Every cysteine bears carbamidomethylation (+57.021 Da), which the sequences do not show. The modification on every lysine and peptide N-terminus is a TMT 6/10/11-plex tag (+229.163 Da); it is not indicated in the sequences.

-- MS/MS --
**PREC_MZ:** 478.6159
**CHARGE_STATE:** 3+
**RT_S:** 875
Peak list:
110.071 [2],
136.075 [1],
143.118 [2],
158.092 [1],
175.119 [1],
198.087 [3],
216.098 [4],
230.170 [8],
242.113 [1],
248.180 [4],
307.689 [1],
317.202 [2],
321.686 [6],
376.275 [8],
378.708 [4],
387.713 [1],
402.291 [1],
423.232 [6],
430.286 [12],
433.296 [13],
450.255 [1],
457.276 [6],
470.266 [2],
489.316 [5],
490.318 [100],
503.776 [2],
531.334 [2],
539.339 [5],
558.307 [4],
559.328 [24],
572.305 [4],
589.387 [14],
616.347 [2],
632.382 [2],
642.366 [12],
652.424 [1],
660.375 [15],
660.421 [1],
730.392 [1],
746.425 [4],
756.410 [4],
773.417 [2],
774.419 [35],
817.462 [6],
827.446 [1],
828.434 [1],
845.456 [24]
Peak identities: y3 (490.318), b5 (774.419), b3 (559.328), b6 (845.456), b4 (660.375), y4 (589.387), y2 (433.296), b4-H2O (642.366), b2 (430.286), tag ion (230.170), y1 (376.275), a6 (817.462), a5 (746.425), b5-H2O (756.410), internal TN (216.098), internal TN-H2O (198.087), b1 (317.202), a3 (531.334), a4 (632.382), y5 (660.421), a2 (402.291), b6-H2O (827.446), b6-NH3 (828.434)
Interpretation: SLETNAVGGK
ID confidence: near certain
PTMs: only the fixed ones
Chemical formula: C56[13C]8H110N14[15N]2O20
Precursor error: -2.3 ppm
Cleavages seen: 9 of 9
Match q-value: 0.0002
Observed mass: 1432.826 Da
Order not fixed by the main ion series: none

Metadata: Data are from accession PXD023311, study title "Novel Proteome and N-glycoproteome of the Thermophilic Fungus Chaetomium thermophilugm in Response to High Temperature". Sampled organism(s): Thermochaetoides thermophila. Recorded for this sample: strain: CGMCC 3.17990; material: mycelium; medium: CCM medium; time: 3 days growth; temperature: 30, 50 and 55 °C mixed in one TMT set; fraction: 3. Digest: trypsin. The spectra come from Q Exactive Plus, and fragmentation was by HCD.